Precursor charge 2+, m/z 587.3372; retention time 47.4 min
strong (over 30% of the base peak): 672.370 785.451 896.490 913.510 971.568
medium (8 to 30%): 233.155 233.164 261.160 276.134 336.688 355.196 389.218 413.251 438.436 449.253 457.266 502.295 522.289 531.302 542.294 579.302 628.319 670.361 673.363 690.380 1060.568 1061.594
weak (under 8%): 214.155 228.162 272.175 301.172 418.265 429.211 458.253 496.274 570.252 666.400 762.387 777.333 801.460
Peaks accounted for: 233.164: a2 | 261.160: b2 | 276.134: int. FQ | 336.688: y5^2 | 355.196: y3-18 | 389.218: b3 | 413.251: int. IWI | 429.211: int. WIE | 457.266: y7^2 | 502.295: b4 | 522.289: y8-17^2 | 542.294: int. IWIE | 670.361: b5-18 | 672.370: y5 | 785.451: y6 | 801.460: b6 | 896.490: y7-17 | 913.510: y7 | 1060.568: y8
Candidate peptides:
1. IFQIWIEPK	almost certain
Elemental formula: C59H88N12O13 | Monoisotopic mass: 1172.6594 Da | Precursor error: +0.4 ppm | Explained intensity: 70% | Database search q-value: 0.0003 | Source protein: Pirin-like protein CC_1473 (CC_1473, P58113)

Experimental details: Sample source (organism): Caulobacter vibrioides NA1000. Cleaved with trypsin. MS/MS acquired on timsTOF Pro.